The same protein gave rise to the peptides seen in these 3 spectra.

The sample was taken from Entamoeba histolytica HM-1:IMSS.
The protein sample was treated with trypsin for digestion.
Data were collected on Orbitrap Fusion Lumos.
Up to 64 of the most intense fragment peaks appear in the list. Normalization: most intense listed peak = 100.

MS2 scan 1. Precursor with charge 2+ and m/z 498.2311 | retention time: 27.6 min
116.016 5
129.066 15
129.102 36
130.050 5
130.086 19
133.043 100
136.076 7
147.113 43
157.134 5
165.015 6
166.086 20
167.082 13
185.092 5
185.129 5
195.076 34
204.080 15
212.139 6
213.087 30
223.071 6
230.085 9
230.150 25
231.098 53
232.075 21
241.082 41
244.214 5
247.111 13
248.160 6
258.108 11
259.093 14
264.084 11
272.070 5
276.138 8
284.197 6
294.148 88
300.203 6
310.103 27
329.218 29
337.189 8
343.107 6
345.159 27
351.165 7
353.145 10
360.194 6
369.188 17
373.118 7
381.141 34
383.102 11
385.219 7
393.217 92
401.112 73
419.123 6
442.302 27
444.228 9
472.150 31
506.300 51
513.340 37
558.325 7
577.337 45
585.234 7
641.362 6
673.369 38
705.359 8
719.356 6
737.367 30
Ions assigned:
133.04 → Imm-C(cam)
393.22 → y3
294.15 → y2
401.11 → b3-H2O
231.10 → a2
506.30 → y4
577.34 → y5
147.11 → y1
241.08 → b2-H2O
673.37 → y6-CH4SO
513.34 → y5-CH4SO
129.10 → y1-H2O
472.15 → b4-H2O
737.37 → y6
329.22 → y3-CH4SO
442.30 → y4-CH4SO
345.16 → C[Carbamidomethyl]AI internal
230.15 → y2-CH4SO
232.08 → C[Carbamidomethyl]A internal
130.09 → y1-NH3
369.19 → y6 2+
204.08 → C[Carbamidomethyl]A-CO internal
259.09 → b2
247.11 → VM[Oxidation] internal
444.23 → C[Carbamidomethyl]AIV internal
276.14 → y2-H2O
337.19 → y6-CH4SO 2+
585.23 → b5-H2O
360.19 → IVM[Oxidation] internal
419.12 → b3
284.20 → AIV internal
157.13 → AI-CO internal
185.13 → AI internal
Candidate: EEC[Carbamidomethyl]AIVM[Oxidation]K [99%]

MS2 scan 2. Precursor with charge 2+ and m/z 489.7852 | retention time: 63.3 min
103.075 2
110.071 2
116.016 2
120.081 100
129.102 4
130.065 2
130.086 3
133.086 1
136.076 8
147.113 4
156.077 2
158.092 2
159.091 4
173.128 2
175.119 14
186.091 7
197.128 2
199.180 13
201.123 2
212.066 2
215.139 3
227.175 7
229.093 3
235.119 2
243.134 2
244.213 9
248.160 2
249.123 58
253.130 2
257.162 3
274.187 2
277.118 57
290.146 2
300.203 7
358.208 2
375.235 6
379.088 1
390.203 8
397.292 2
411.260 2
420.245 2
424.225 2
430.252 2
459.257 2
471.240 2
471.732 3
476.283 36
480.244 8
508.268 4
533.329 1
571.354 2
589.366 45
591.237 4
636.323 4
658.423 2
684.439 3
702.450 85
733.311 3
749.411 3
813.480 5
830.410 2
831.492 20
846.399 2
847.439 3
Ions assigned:
120.08 → Imm-F
702.45 → y6
249.12 → a2
277.12 → b2
589.37 → y5
476.28 → y4
831.49 → y7
175.12 → y1
199.18 → LL-CO internal
390.20 → b3
227.18 → LL internal
375.24 → y3
813.48 → y7-H2O
215.14 → LT internal
684.44 → y6-H2O
257.16 → y2-NH3
201.12 → TV internal
358.21 → y3-NH3
571.35 → y5-H2O
243.13 → EL internal
197.13 → LT-H2O internal
459.26 → y4-NH3
173.13 → TV-CO internal
274.19 → y2
158.09 → y1-NH3
Candidate: FELLTTVR [99%]

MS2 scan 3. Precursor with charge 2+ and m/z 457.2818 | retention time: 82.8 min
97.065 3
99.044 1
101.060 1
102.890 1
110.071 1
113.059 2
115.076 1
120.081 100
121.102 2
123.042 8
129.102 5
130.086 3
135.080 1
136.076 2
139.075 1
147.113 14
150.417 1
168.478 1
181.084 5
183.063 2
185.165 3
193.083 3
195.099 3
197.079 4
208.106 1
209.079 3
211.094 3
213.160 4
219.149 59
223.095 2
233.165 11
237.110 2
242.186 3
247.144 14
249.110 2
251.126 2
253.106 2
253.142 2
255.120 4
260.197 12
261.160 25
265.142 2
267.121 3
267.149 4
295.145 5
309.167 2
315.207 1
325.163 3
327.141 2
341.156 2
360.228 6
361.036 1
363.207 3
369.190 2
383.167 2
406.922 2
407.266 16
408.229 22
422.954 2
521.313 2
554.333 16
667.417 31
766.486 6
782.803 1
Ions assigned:
120.08 → Imm-F
219.15 → a2
667.42 → y5
261.16 → IF internal
408.23 → IFF internal
407.27 → y3
554.33 → y4
247.14 → b2
147.11 → y1
260.20 → y2
233.17 → IF-CO internal
766.49 → y6
360.23 → b3
129.10 → y1-H2O
295.15 → FF internal
267.15 → FF-CO internal
213.16 → VI internal
242.19 → y2-H2O
130.09 → y1-NH3
185.17 → VI-CO internal
521.31 → IFFI internal
Candidate: FVIFFIK [99%]

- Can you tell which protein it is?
  3-ketoacyl-CoA synthase (EHI_158240, C4M2E3).

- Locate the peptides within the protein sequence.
  EECAIVMK (183-190), FELLTTVR (318-325), FVIFFIK (384-390).

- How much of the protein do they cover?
  23 of 495 residues, which is 5%.